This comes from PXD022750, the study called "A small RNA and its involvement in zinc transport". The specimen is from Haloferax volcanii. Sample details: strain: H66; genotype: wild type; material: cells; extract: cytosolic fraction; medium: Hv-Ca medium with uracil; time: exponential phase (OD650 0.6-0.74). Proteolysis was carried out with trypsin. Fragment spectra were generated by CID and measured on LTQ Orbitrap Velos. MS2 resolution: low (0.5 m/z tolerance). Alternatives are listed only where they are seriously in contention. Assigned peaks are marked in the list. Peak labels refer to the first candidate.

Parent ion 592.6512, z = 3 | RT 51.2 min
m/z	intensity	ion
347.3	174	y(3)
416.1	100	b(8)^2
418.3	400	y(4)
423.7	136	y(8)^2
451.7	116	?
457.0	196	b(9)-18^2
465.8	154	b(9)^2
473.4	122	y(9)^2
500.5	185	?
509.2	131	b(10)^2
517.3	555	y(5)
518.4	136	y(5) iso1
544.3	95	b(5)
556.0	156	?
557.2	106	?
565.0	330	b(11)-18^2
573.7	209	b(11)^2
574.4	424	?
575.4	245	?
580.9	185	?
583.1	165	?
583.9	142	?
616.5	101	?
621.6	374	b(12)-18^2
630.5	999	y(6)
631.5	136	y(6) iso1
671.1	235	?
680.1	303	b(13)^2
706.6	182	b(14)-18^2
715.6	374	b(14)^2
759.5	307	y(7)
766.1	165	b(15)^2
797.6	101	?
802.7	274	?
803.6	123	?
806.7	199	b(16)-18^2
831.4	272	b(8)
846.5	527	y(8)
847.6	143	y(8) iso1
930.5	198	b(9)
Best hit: AKNTETGEVSELVATVK
Conf.: very high, 99%
Next best: none in contention
Precursor mass error: +0.3 ppm | Bonds covered: 9 of 16 | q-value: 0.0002 | Protein: Glycine zipper family protein (JK351_18780, A0A8T5C5V1) | Protein positions: 67-83 | Organism: Haloferax volcanii | Measured neutral mass: 1774.932 Da | Residues whose order the peaks leave open: A1-E5, T6-E8, V16-K17